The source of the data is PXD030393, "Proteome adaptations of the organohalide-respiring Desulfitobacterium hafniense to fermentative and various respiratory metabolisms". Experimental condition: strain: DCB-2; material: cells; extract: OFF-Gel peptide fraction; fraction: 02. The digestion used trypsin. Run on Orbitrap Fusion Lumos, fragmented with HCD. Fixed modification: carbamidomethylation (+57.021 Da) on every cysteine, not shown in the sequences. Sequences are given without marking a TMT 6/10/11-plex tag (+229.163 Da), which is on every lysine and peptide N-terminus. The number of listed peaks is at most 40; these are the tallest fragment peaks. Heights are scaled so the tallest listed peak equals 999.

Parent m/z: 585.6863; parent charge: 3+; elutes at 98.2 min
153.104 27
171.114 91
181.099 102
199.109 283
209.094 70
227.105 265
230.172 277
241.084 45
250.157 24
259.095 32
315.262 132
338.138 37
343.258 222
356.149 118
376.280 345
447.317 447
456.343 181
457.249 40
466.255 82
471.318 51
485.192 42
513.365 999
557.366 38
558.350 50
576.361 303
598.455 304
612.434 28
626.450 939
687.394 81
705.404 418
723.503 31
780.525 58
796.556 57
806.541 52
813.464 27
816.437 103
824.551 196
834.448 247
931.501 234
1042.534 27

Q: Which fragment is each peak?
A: y1 376.280, y2 447.317, y3 576.361, y4 705.404, y5 834.448, y6 931.501, y6(2+) 466.255, b1 343.258, b2 456.343, b3 513.365, b4 626.450, b5 723.503, b6 824.551, y3-H2O 558.350, y4-H2O 687.394, y5-H2O 816.437, y6-H2O(2+) 457.249, b6-H2O 806.541, a1 315.262, a4 598.455, a6 796.556, int(LG) 171.114, int(PT-H2O) 181.099, int(PT) 199.109, int(PE-H2O) 209.094, int(PE) 227.105, int(EE-H2O) 241.084, int(EE) 259.095, int(PEE-H2O) 338.138, int(PEE) 356.149, int(PEEE) 485.192, whole tag 230.172

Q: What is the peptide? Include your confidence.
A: ILGIPTPEEEAK (very strong, 99%)

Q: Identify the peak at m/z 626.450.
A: m/z 626.450 corresponds to b4, i.e. the first 4 residues (ILGI), charge 1+.

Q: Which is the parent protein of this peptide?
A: Methylenetetrahydrofolate reductase (Dhaf_0077, B8FY41), residues 504 to 515.

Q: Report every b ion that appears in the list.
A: b1, b2, b3, b4, b5 and b6.

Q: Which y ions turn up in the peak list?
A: y1, y2, y3, y4, y5 and y6.